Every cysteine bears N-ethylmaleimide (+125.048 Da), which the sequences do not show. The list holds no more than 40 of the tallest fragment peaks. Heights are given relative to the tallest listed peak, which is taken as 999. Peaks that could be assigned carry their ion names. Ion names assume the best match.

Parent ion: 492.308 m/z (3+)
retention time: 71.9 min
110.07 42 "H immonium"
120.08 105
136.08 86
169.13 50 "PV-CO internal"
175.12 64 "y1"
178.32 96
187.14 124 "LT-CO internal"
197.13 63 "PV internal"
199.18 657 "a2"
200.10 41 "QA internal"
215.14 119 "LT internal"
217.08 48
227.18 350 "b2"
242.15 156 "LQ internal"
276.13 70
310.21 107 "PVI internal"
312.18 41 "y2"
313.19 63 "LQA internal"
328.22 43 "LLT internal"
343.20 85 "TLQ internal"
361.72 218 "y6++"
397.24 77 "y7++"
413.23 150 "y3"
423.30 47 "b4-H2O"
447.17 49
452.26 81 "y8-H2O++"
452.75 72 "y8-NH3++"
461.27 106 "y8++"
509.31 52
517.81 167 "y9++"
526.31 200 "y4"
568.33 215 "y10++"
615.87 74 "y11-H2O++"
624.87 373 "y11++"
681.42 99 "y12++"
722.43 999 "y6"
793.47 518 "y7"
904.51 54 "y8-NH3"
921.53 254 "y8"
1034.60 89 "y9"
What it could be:
- LLLTLQAPVITHR (confidence 99%)
Modified residues: none | Elemental formula: C68H119N19O17 | Calculated mass: 1473.9031 Da | Bonds covered: 11 of 12 | Measured neutral mass: 1473.902 Da | Stretches of unproven order: P8-V9

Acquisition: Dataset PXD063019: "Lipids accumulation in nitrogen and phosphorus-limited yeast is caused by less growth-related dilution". The study covers Yarrowia lipolytica and Rhodotorula toruloides. Sample details: strain: IFO0880; material: cells; method: label-free data-dependent acquisition, Orbitrap Fusion Lumos. enzyme=trypsin. Which fragmentation method? HCD.